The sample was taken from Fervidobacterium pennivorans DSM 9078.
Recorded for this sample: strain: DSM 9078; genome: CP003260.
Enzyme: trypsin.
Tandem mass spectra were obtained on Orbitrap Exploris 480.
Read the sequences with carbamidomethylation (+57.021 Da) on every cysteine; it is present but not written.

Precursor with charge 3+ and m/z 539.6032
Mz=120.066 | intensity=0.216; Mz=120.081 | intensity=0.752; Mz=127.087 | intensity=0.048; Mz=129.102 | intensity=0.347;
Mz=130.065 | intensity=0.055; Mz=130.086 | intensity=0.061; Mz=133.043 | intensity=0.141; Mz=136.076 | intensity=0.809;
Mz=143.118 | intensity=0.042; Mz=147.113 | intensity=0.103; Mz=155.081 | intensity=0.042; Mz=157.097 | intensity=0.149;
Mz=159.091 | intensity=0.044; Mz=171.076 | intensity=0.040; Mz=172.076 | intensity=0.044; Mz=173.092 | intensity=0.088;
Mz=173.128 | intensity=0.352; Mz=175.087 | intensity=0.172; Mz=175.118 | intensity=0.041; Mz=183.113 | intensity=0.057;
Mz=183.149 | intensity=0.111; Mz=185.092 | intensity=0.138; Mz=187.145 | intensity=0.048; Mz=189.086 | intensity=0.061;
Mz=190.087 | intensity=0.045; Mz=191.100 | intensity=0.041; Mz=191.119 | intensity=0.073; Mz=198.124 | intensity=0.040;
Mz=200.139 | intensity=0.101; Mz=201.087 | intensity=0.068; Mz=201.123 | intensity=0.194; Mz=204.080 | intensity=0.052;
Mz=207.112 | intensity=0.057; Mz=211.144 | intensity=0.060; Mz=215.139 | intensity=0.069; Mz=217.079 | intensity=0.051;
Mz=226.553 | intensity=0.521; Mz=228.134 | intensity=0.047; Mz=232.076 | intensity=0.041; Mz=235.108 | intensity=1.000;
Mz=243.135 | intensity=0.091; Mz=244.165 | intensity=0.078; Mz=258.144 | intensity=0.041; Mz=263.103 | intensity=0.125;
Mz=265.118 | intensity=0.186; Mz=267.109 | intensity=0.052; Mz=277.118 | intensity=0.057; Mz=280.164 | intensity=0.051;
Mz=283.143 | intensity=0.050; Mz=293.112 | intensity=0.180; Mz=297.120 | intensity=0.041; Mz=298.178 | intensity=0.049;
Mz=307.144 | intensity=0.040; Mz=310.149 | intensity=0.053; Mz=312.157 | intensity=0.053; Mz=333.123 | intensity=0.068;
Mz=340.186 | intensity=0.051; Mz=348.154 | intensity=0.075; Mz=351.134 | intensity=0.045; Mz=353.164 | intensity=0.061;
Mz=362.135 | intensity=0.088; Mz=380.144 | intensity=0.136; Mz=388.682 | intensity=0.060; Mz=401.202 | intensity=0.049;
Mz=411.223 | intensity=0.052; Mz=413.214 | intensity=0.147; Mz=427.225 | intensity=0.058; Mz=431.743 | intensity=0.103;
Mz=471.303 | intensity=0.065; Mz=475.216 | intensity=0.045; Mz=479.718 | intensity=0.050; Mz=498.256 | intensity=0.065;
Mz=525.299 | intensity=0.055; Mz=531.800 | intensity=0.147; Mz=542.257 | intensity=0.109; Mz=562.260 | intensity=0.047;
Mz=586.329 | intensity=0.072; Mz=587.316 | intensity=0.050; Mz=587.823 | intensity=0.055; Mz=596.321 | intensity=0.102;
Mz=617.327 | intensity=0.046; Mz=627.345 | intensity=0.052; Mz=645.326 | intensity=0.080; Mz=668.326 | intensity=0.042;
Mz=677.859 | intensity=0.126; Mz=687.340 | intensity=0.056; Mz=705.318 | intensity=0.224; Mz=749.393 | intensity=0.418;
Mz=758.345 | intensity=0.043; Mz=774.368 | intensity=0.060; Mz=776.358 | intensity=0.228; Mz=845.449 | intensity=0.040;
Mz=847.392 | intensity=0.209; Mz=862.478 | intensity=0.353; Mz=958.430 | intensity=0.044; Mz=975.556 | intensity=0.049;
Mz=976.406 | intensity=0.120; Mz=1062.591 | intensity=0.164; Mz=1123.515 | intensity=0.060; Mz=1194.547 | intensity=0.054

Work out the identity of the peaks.
- 120.081: Imm-F
- 129.102: y1-H2O
- 130.086: y1-NH3
- 136.076: Imm-Y
- 147.113: y1
- 235.108: a2
- 244.165: y2
- 263.103: b2
- 298.178: y3-NH3
- 362.135: int YES-H2O
- 380.144: int YES
- 431.743: y7++
- 471.303: y4
- 531.800: y9++
- 586.329: y5
- 587.316: y10-H2O++
- 587.823: y10-H2O++ iso1
- 596.321: y10++
- 677.859: y11++
- 749.393: y6
- 845.449: y7-NH3
- 862.478: y7
- 975.556: y8
- 1062.591: y9

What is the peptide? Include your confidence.
DFYESIIYDRAPK
Probability correct: 99%
Not ruled out: none close

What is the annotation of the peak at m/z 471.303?
m/z: 471.303 | Ion: y4 | Description: the last 4 residues (RAPK), charge 1+

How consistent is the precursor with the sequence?
Error -0.3 ppm vs. calculated m/z 539.6034.